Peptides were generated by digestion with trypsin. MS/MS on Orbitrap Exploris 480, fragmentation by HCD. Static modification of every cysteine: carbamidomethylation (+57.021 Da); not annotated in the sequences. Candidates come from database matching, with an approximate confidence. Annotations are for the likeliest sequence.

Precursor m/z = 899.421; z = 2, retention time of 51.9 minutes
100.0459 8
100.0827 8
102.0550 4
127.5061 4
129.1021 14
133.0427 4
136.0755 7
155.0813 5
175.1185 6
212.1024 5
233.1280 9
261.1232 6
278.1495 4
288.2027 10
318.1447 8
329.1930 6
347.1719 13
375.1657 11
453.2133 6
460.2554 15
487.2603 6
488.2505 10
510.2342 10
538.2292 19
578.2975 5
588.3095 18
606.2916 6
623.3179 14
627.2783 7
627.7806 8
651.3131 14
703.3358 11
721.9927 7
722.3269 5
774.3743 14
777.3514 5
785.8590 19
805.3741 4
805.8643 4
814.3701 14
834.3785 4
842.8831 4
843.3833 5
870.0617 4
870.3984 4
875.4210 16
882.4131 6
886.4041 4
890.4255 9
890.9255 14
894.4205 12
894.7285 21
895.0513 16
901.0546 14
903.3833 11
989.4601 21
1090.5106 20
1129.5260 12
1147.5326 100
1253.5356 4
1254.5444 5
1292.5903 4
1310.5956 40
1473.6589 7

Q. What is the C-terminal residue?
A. Arginine [R].

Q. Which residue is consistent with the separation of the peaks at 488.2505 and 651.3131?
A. Measured gap 163.0626 versus residue mass 163.0633: a match to tyrosine (Y).

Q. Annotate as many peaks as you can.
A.
- y12, 1147.5326
- y13, 1310.5956
- y10, 989.4601
- y11, 1090.5106
- y15++, 785.8590
- y6, 588.3095
- y9, 875.4210
- a5, 460.2554
- a6, 623.3179
- y16++, 814.3701
- y8, 774.3743
- precursor-H2O++ iso1, 890.9255
- b6, 651.3131
- y12-H2O, 1129.5260
- int(GGPY), 375.1657
- y7, 703.3358
- b5, 488.2505
- precursor-H2O++, 890.4255
- int(PY-CO), 233.1280
- int(GPY), 318.1447
- y14, 1473.6589
- imm(Y), 136.0755
- int(PY), 261.1232
- y5, 487.2603
- y1, 175.1185
- y3, 329.1930
- y15-NH3++, 777.3514
- int(GGP), 212.1024
- int(GP), 155.0813
- y17++ iso1, 843.3833
- y16-NH3++, 805.8643
- y17++, 842.8831
- y13-H2O, 1292.5903

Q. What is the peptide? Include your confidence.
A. IGGPYYGTNTADTGTGPR - 0.99